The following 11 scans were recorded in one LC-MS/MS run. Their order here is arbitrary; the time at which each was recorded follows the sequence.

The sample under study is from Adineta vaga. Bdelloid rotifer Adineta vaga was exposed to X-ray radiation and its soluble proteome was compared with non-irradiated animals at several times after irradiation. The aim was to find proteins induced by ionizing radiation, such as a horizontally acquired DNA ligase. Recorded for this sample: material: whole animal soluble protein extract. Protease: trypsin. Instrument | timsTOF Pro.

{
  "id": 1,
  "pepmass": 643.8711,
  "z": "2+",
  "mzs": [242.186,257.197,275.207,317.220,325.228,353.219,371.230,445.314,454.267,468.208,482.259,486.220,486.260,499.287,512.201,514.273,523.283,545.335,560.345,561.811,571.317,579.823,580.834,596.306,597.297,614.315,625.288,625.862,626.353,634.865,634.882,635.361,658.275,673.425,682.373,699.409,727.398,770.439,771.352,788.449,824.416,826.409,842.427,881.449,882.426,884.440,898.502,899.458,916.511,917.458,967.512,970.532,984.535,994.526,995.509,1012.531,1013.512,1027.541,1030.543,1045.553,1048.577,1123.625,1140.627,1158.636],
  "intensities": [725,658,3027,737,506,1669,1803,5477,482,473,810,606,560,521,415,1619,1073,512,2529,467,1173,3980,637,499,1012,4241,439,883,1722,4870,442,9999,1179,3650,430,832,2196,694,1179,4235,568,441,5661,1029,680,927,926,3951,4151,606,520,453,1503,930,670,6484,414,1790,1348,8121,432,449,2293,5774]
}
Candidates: {"KLEQDIDGLKK": "99%"}
Matched peaks: b2 = 242.186 | y2-H2O = 257.197 | y2 = 275.207 | b3-H2O = 353.219 | b3 = 371.230 | y4 = 445.314 | b4-NH3 = 482.259 | internal LEQD = 486.220 | b4 = 499.287 | y9-H2O^2 = 514.273 | y9^2 = 523.283 | y5 = 560.345 | b10-H2O^2 = 561.811 | y10^2 = 579.823 | b5-H2O = 596.306 | b5 = 614.315 | p-H2O^2 = 634.865 | p-NH3^2 = 635.361 | y6 = 673.425 | b6 = 727.398 | y7-H2O = 770.439 | y7 = 788.449 | b7-H2O = 824.416 | b7 = 842.427 | b8-NH3 = 882.426 | y8-H2O = 898.502 | y8 = 916.511 | a9 = 984.535 | b9-H2O = 994.526 | b9-NH3 = 995.509 | b9 = 1012.531 | y9-H2O = 1027.541 | y9 = 1045.553 | b10 = 1140.627 | y10 = 1158.636
Retention time: 17.2 min

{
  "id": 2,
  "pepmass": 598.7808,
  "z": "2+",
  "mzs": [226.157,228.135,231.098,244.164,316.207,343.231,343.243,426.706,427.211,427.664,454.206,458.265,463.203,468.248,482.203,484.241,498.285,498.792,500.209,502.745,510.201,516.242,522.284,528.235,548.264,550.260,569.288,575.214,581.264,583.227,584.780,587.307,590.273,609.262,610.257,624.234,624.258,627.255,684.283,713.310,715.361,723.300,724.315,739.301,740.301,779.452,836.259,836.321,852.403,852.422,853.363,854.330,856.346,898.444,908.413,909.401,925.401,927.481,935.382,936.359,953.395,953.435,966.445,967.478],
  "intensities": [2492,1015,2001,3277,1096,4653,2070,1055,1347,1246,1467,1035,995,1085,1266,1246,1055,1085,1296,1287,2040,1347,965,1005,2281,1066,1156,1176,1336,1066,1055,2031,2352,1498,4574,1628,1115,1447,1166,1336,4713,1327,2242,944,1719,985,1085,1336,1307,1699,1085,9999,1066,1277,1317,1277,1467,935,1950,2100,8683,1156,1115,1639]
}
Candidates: {"TENHQEDVPK": "99%"}
Matched peaks: y2-H2O = 226.157 | b2 = 231.098 | y2 = 244.164 | y3 = 343.231 | y7^2 = 426.706 | b7^2 = 427.664 | a4 = 454.206 | y4 = 458.265 | b4 = 482.203 | y9^2 = 548.264 | y5-H2O = 569.288 | y5 = 587.307 | p-NH3^2 = 590.273 | b5 = 610.257 | y6 = 715.361 | b6 = 739.301 | b7-H2O = 836.321 | y7 = 852.422 | b7 = 854.330 | a8 = 925.401 | b8-H2O = 935.382 | b8-NH3 = 936.359 | b8 = 953.395 | y8 = 966.445
Retention time: 2.7 min

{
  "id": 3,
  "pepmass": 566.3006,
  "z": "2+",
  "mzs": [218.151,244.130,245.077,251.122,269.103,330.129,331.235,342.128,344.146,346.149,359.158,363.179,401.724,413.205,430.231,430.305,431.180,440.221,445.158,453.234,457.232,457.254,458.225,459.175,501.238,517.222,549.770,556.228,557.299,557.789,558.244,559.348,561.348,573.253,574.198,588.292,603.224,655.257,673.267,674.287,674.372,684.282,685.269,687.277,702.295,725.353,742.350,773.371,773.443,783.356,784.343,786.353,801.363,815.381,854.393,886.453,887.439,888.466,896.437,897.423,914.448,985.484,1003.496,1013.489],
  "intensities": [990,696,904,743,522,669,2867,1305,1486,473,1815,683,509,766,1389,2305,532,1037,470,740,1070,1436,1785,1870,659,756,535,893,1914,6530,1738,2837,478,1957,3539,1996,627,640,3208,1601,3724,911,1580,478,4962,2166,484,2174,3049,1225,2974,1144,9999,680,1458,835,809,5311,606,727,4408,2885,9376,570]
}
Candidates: {"KDDVDEVLAK": "99%"}
Matched peaks: y2 = 218.151 | b2 = 244.130 | internal DE = 245.077 | internal DDV = 330.129 | y3 = 331.235 | b3-NH3 = 342.128 | internal VDE = 344.146 | b3 = 359.158 | a4 = 430.231 | y4 = 430.305 | internal DDVD = 445.158 | internal DEVL = 457.232 | b4 = 458.225 | internal DVDE = 459.175 | b5-NH3 = 556.228 | p-H2O^2 = 557.299 | p-NH3^2 = 557.789 | y5 = 559.348 | b5 = 573.253 | y6 = 674.372 | b6-H2O = 684.282 | b6-NH3 = 685.269 | b6 = 702.295 | a7 = 773.371 | y7 = 773.443 | b7-H2O = 783.356 | b7-NH3 = 784.343 | b7 = 801.363 | a8 = 886.453 | y8 = 888.466 | b8-H2O = 896.437 | b8-NH3 = 897.423 | b8 = 914.448 | b9 = 985.484 | y9 = 1003.496
Probably co-isolated: MFEHMPNAR (2+, m/z 566.76): y4 = 457.254 | y5 = 588.292 | y6 = 725.353 | y7 = 854.393
Retention time: 23.2 min

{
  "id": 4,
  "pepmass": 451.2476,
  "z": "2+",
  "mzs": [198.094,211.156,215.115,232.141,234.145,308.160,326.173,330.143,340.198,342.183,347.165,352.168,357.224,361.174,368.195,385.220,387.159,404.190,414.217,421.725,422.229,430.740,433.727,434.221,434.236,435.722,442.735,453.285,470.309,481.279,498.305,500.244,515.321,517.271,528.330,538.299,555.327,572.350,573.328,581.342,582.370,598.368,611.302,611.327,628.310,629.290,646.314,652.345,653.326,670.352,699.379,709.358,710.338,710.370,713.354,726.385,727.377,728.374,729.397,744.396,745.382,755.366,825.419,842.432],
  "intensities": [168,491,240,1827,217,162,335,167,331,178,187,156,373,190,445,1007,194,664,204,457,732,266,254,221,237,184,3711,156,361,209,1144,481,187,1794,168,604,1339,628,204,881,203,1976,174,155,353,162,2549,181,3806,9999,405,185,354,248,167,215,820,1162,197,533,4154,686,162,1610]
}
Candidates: {"RVELGDGR": "99%"}
Matched peaks: y2-NH3 = 215.115 | y2 = 232.141 | y3-NH3 = 330.143 | y3 = 347.165 | a3 = 357.224 | b3-NH3 = 368.195 | b3 = 385.220 | y4-NH3 = 387.159 | y4 = 404.190 | p-NH3^2 = 442.735 | a4 = 470.309 | b4-NH3 = 481.279 | b4 = 498.305 | y5-NH3 = 500.244 | y5 = 517.271 | b5-NH3 = 538.299 | b5 = 555.327 | y6-H2O = 628.310 | y6-NH3 = 629.290 | y6 = 646.314 | b6-H2O = 652.345 | b6-NH3 = 653.326 | b6 = 670.352 | a7 = 699.379 | b7-H2O = 709.358 | b7-NH3 = 710.338 | b7 = 727.377 | y7 = 745.382
Retention time: 4.9 min

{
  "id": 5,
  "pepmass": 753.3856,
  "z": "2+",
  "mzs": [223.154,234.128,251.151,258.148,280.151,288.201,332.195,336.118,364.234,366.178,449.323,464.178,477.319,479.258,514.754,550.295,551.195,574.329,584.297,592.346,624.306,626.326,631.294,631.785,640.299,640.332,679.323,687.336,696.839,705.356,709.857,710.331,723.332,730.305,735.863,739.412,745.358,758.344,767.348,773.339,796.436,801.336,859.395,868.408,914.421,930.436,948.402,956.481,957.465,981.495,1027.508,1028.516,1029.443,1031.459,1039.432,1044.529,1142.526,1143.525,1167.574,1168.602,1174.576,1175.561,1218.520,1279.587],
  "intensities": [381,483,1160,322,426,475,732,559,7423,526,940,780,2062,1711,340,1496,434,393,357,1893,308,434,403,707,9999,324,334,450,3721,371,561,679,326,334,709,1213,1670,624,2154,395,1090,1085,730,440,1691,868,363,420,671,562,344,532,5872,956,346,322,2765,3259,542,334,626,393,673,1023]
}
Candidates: {"ILHIDFGC[Carbamidomethyl]AFGQK": "99%"}
Matched peaks: internal LH-CO = 223.154 | internal LH = 251.151 | y2-NH3 = 258.148 | y3 = 332.195 | b3 = 364.234 | internal HID = 366.178 | a4 = 449.323 | b4 = 477.319 | y4 = 479.258 | y5 = 550.295 | b5-H2O = 574.329 | b5 = 592.346 | y11-H2O^2 = 631.294 | y11-NH3^2 = 631.785 | y11^2 = 640.299 | y12^2 = 696.839 | y6 = 710.331 | b6 = 739.412 | y7 = 767.348 | b7 = 796.436 | y8 = 914.421 | b8 = 956.481 | b9 = 1027.508 | y9 = 1029.443 | y10 = 1142.526 | y10 iso1 = 1143.525 | b10 = 1174.576 | y11 = 1279.587
Retention time: 63.1 min

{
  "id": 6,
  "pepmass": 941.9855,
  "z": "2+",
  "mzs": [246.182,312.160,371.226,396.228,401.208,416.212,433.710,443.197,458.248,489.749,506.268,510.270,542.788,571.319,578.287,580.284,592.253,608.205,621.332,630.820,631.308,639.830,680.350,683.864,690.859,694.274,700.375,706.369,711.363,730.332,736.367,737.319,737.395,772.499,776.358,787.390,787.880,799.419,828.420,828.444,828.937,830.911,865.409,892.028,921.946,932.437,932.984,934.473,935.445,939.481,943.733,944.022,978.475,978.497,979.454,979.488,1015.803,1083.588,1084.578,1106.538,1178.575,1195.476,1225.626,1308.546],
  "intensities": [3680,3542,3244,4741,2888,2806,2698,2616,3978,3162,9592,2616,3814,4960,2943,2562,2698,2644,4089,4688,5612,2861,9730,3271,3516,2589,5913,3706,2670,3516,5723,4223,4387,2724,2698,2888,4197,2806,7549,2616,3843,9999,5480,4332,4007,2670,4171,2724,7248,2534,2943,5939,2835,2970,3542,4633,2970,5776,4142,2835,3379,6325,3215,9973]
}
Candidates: {"RLSYTDELQATVMEVK": "99%"}
Matched peaks: y2 = 246.182 | b8^2 = 489.749 | y4 = 506.268 | b10-H2O^2 = 580.284 | b5 = 621.332 | b11-H2O^2 = 630.820 | b11-NH3^2 = 631.308 | b11^2 = 639.830 | b12-H2O^2 = 680.350 | b6 = 736.367 | b7 = 865.409 | p-H2O^2 = 932.984 | b8 = 978.497 | b9 = 1106.538
Retention time: 63.0 min

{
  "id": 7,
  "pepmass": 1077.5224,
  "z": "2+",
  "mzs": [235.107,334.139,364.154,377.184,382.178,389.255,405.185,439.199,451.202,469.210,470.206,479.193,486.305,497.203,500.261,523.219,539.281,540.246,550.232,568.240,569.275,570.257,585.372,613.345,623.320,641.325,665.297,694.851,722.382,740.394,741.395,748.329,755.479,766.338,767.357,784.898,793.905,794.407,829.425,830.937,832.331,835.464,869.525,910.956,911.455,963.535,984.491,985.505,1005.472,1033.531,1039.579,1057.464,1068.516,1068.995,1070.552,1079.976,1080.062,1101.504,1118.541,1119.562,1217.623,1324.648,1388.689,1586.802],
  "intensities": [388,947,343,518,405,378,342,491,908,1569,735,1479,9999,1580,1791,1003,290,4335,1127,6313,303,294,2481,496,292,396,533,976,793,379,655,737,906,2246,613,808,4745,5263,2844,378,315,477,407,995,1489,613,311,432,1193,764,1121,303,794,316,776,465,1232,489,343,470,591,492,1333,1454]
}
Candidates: {"EGFYAPTPDFC[Carbamidomethyl]NGIVPLTR": "99%"}
Matched peaks: internal YA = 235.107 | b3 = 334.139 | internal FYA = 382.178 | y3 = 389.255 | internal GFYA = 439.199 | a4 = 469.210 | b4-H2O = 479.193 | y4 = 486.305 | b4 = 497.203 | a5 = 540.246 | b5-H2O = 550.232 | b5 = 568.240 | y5 = 585.372 | b6 = 665.297 | y12^2 = 694.851 | b7-H2O = 748.329 | y7 = 755.479 | b7 = 766.338 | y14-H2O^2 = 784.898 | y14^2 = 793.905 | y14^2 iso1 = 794.407 | y15^2 = 829.425 | y8 = 869.525 | y16^2 = 910.956 | y16^2 iso1 = 911.455 | y17^2 = 984.491 | p-H2O^2 = 1068.516 | y12 = 1388.689 | y14 = 1586.802
Retention time: 82.0 min

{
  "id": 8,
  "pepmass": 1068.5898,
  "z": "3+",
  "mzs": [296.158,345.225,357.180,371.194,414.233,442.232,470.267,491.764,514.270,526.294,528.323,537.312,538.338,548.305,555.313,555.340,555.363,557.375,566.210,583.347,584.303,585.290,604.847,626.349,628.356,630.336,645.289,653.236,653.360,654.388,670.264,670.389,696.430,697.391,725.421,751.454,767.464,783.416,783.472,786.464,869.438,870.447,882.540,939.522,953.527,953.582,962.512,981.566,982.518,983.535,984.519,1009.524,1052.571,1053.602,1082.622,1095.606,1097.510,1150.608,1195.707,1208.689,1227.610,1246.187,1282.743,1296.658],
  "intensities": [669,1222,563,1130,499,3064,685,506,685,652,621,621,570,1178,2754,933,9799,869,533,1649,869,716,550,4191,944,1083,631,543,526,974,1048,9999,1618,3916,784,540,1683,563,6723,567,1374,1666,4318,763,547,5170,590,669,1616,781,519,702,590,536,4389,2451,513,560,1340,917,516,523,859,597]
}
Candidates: {"IEQAIAAGDILLIENIDESIEAVLDPLLGR": "99%"}
Matched peaks: y3 = 345.225 | internal IEN = 357.180 | b3 = 371.194 | a4 = 414.233 | b4 = 442.232 | b5-H2O = 537.312 | y5-NH3 = 538.338 | b5 = 555.313 | y5 = 555.363 | b6 = 626.349 | y6-NH3 = 653.360 | y6 = 670.389 | b7 = 697.391 | y7 = 783.472 | b9 = 869.438 | y8 = 882.540 | y9 = 953.582 | b10 = 982.518 | y10 = 1082.622 | b11 = 1095.606 | y11 = 1195.707 | b12 = 1208.689 | y12 = 1282.743
Retention time: 104.0 min

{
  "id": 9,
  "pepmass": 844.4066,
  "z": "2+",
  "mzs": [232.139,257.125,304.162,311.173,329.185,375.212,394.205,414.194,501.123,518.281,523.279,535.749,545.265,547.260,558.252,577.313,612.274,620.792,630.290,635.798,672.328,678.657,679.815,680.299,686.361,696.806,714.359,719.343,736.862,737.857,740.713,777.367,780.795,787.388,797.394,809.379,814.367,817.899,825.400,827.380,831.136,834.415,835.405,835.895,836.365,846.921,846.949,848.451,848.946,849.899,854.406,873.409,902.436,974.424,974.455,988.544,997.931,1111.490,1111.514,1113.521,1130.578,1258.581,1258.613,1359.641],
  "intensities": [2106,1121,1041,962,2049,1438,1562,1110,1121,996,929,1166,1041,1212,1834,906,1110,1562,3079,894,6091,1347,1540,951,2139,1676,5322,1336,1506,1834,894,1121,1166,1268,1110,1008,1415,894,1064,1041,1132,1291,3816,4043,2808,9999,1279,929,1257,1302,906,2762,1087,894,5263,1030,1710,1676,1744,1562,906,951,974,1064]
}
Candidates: {"TNITFHTSNPDLDGR": "99%"}
Matched peaks: y2 = 232.139 | b3-H2O = 311.173 | b3 = 329.185 | y10-H2O^2 = 547.260 | y5-NH3 = 558.252 | y11-H2O^2 = 620.792 | y6 = 672.328 | a6 = 686.361 | b6 = 714.359 | y13^2 = 736.862 | b7-H2O = 797.394 | p-H2O^2 = 835.405 | p-NH3^2 = 835.895 | y8 = 873.409 | b8 = 902.436 | y9 = 974.455 | y10 = 1111.514 | b10 = 1113.521 | y11 = 1258.581 | y12 = 1359.641
Retention time: 35.4 min

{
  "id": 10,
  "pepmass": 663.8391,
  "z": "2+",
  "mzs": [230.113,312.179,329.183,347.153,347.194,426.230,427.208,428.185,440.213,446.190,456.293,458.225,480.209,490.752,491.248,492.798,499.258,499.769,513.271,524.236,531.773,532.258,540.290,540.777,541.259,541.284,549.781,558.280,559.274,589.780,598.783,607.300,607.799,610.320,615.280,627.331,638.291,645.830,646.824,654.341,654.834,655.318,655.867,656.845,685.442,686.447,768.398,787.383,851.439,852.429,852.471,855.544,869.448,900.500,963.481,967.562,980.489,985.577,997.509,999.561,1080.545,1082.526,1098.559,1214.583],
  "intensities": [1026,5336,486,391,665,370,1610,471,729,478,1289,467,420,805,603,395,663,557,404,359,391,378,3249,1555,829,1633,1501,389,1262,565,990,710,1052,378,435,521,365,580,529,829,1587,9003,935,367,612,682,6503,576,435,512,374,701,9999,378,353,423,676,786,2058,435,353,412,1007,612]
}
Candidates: {"LDTQTIDIDHR": "99%"}
Matched peaks: internal TQ = 230.113 | y2 = 312.179 | y3 = 427.208 | b4-H2O = 440.213 | internal DTQT = 446.190 | b4 = 458.225 | y8^2 = 499.258 | y4 = 540.290 | y9-H2O^2 = 540.777 | b5-H2O = 541.259 | y9-H2O^2 iso1 = 541.284 | y9^2 = 549.781 | b5 = 559.274 | y10-NH3^2 = 598.783 | y10^2 = 607.300 | y10^2 iso1 = 607.799 | y5-NH3 = 638.291 | b6-H2O = 654.341 | p-H2O^2 = 654.834 | y5 = 655.318 | y6 = 768.398 | b7 = 787.383 | y7-H2O = 851.439 | y7-NH3 = 852.429 | y7 = 869.448 | y8-NH3 = 980.489 | y8 = 997.509 | y9-H2O = 1080.545 | y9 = 1098.559
Retention time: 32.2 min

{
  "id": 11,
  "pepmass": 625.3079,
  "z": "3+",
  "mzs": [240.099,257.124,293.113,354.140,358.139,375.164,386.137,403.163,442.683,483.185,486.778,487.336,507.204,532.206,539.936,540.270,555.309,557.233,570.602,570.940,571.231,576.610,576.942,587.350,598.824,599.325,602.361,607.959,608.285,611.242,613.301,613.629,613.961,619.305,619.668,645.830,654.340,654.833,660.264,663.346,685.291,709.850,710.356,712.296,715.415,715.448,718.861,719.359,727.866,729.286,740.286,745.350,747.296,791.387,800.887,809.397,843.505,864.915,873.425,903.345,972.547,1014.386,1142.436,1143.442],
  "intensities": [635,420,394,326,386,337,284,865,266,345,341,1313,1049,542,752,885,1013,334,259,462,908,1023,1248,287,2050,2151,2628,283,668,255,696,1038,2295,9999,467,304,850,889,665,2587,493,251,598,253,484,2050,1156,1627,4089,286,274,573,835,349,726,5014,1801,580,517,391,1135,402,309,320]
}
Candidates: {"QQYEESHEQIDALRK": "99%"}
Matched peaks: b2-NH3 = 240.099 | b2 = 257.124 | internal YE = 293.113 | internal ESH = 354.140 | b3-NH3 = 403.163 | b7-H2O^2 = 442.683 | internal EESH = 483.185 | y8^2 = 486.778 | y4 = 487.336 | b8-H2O^2 = 507.204 | b4-NH3 = 532.206 | y13^3 = 539.936 | y13^3 iso1 = 540.270 | y9^2 = 555.309 | b9-H2O^2 = 571.231 | y10^2 = 598.824 | y10^2 iso1 = 599.325 | y5 = 602.361 | p-H2O^3 = 619.305 | y11-H2O^2 = 654.340 | y11-NH3^2 = 654.833 | b5-H2O = 660.264 | y11^2 = 663.346 | b11-H2O^2 = 685.291 | y6 = 715.448 | y12-H2O^2 = 718.861 | y12-NH3^2 = 719.359 | y12^2 = 727.866 | b6-H2O = 747.296 | y13-NH3^2 = 800.887 | y13^2 = 809.397 | y7 = 843.505 | y14-NH3^2 = 864.915 | y14^2 = 873.425 | y8 = 972.547 | b8-NH3 = 1014.386 | b9-NH3 = 1142.436 | b9-NH3 iso1 = 1143.442
Retention time: 21.5 min